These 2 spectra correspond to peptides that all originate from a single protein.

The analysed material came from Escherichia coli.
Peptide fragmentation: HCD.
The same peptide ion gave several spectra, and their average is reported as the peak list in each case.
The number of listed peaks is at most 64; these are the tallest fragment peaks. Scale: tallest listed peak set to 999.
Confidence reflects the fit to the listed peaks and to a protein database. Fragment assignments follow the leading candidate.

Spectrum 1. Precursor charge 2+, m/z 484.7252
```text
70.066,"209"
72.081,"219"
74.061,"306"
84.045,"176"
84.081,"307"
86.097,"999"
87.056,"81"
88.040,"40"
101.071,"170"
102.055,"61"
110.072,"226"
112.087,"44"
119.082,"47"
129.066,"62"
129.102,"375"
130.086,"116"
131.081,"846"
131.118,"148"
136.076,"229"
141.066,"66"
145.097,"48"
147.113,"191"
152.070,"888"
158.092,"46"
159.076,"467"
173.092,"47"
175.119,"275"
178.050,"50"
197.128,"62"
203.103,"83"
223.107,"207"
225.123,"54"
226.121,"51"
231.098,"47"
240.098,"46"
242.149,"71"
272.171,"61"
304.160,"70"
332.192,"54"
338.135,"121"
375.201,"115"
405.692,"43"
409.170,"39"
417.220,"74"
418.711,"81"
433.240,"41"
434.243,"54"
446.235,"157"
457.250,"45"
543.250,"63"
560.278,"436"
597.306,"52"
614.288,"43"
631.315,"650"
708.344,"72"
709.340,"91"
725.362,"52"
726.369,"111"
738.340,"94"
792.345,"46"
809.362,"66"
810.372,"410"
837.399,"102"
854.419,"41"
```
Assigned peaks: y1 (175.12) | y2 (304.16) | y3 (375.20) | y4 (446.24) | y5 (560.28) | y6 (631.32) | y7 (810.37) | y7(2+) (405.69) | b2 (159.08) | b3 (338.14) | b4 (409.17) | y1-NH3 (158.09) | y5-NH3 (543.25) | y6-NH3 (614.29) | b2-H2O (141.07) | a2 (131.08) | imm. E-H2O (84.05) | imm. N (87.06) | imm. E (102.06) | imm. R-NH3 (112.09) | imm. Y (136.08)
Proposed sequence: SAY(ox)ANAAER (high)

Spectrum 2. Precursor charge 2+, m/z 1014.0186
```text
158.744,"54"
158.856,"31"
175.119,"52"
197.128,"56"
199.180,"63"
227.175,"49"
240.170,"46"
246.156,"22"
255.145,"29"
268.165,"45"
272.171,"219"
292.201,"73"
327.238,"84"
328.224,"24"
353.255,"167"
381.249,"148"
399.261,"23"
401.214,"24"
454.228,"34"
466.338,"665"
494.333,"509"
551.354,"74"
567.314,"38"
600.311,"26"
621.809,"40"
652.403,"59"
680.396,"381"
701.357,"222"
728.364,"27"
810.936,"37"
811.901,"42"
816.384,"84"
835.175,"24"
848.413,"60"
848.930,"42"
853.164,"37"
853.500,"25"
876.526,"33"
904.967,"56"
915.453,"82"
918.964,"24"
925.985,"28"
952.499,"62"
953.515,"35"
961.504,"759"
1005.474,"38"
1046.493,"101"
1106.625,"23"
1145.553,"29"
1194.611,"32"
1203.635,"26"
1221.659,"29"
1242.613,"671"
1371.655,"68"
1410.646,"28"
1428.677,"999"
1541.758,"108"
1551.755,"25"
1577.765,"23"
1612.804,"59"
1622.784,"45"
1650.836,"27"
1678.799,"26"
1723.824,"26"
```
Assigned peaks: y1 (175.12) | y2 (272.17) | y3 (401.21) | y5 (600.31) | y6 (701.36) | y7 (816.38) | y8 (915.45) | y9 (1046.49) | y10 (1145.55) | y11 (1242.61) | y11(2+) (621.81) | y12 (1371.66) | y13 (1428.68) | y14 (1541.76) | y15 (1612.80) | b2 (227.18) | y2-NH3 (255.15) | a2 (199.18) | int(PV) (197.13)
Proposed sequence: LLM(cam)AIGEPVMVDTAQEPR (high)

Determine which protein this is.
Serine/threonine kinase YeaG (yeaG, P0ACY3).

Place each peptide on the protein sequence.
SAYANAAER (33-41), LLMAIGEPVMVDTAQEPR (42-59).

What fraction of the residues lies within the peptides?
27 of 644 residues, which is 4%.